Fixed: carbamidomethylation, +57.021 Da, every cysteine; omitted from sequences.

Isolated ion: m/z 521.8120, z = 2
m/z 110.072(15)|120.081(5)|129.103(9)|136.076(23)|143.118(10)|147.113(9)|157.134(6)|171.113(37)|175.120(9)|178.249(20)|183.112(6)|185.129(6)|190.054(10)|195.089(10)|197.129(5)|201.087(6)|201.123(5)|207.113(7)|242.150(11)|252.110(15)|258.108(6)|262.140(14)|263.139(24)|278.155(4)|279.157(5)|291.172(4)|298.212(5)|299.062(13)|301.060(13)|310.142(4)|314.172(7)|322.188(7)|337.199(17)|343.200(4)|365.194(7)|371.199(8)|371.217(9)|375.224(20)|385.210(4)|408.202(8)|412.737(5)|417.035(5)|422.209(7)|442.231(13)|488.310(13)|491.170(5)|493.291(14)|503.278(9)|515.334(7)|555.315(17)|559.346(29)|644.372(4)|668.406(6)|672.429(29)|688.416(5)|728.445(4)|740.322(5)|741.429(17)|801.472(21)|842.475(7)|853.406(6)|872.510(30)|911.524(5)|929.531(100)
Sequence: IGAEIAIIDK
Estimated probability: 99%
Modifications: none; Formula: C47H83N11O15; Calculated mass: 1041.6070 Da; Share of listed intensity explained: 51%; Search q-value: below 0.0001; Observed mass: 1041.609 Da; Order taken from the database: none
Annotated peaks:
| m/z | ion |
|---|---|
| 129.103 | y1-H2O |
| 143.118 | a2 |
| 147.113 | y1 |
| 157.134 | internal-IA-CO |
| 171.113 | b2 |
| 185.129 | internal-IA |
| 201.087 | internal-AE |
| 242.150 | b3 |
| 258.108 | internal-GAE |
| 262.140 | y2 |
| 298.212 | internal-IAI |
| 314.172 | internal-AEI |
| 375.224 | y3 |
| 385.210 | internal-AEIA |
| 488.310 | y4 |
| 555.315 | b6 |
| 559.346 | y5 |
| 672.429 | y6 |
| 801.472 | y7 |
| 872.510 | y8 |
| 911.524 | y9-H2O |
| 929.531 | y9 |

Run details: The biological material was derived from Moorella thermoacetica ATCC 39073. Proteins extracted with 1% SDS and 8 M urea, sonicated, trypsin digested, C18 spin column cleanup; EASY-nano-LC 1200 coupled to Orbitrap Fusion Lumos, DDA, label-free. Digestion: trypsin. Note that the data were acquired on Orbitrap Fusion Lumos with HCD fragmentation.